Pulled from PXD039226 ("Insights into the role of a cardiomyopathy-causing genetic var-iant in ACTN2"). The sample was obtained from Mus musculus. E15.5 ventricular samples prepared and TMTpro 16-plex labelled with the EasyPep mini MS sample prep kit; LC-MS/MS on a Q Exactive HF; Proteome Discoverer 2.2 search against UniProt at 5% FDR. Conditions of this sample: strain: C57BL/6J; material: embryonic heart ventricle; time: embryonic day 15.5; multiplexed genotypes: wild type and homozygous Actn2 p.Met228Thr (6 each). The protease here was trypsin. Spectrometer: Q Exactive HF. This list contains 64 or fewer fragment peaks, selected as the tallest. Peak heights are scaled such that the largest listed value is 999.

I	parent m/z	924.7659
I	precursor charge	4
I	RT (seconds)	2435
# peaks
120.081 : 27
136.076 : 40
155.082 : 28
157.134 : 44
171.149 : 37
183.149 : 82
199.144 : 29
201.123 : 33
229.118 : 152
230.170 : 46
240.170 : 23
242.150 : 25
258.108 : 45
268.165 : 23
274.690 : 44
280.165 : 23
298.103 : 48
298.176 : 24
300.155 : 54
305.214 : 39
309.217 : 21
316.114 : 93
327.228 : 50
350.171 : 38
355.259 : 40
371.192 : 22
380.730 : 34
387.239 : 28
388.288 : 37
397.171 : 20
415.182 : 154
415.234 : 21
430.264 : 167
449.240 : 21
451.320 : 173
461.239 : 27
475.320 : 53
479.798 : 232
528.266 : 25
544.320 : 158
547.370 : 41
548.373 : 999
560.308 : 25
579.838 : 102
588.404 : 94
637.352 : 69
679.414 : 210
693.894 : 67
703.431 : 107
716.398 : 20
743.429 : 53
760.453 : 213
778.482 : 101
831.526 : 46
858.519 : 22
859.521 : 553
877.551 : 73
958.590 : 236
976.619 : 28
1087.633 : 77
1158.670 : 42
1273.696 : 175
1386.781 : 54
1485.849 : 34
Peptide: (tmtpro)-GLIDGVVEADLVEALQEFGPISYVVVMPK(tmtpro)
Probability: 99%
Molecular formula: C158[13C]14H277N33[15N]4O49S | Precursor mass error: -1.3 ppm | Share of listed intensity explained: 76% | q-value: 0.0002 | Source protein: Heterogeneous nuclear ribonucleoprotein L (Hnrnpl, Q8R081) | Precursor neutral mass: 3695.034 Da
Fragment matches: 451.320 is y(1), 548.373 is y(2), 274.690 is y(2)++, 679.414 is y(3), 778.482 is y(4), 877.551 is y(5), 976.619 is y(6), 475.320 is b(2), 588.404 is b(3), 703.431 is b(4), 760.453 is b(5), 859.521 is b(6), 958.590 is b(7), 1087.633 is b(8), 1158.670 is b(9), 1273.696 is b(10), 1386.781 is b(11), 1485.849 is b(12), 831.526 is a(6), 155.082 is int. GP, 171.149 is int. VV-CO, 199.144 is int. VV, 201.123 is int. IS, 229.118 is int. ID, 242.150 is int. LQ, 258.108 is int. QE, 268.165 is int. GPI, 280.165 is int. PIS-H2O, 298.103 is int. EAD-H2O, 298.176 is int. PIS, 300.155 is int. VEA, 316.114 is int. EAD, 350.171 is int. SYV, 371.192 is int. LQE, 415.182 is int. VEAD, 415.234 is int. FGPI, 449.240 is int. SYVV, 461.239 is int. PISY, 560.308 is int. PISYV, 120.081 is Imm-F, 136.076 is Imm-Y, 305.214 is tag ion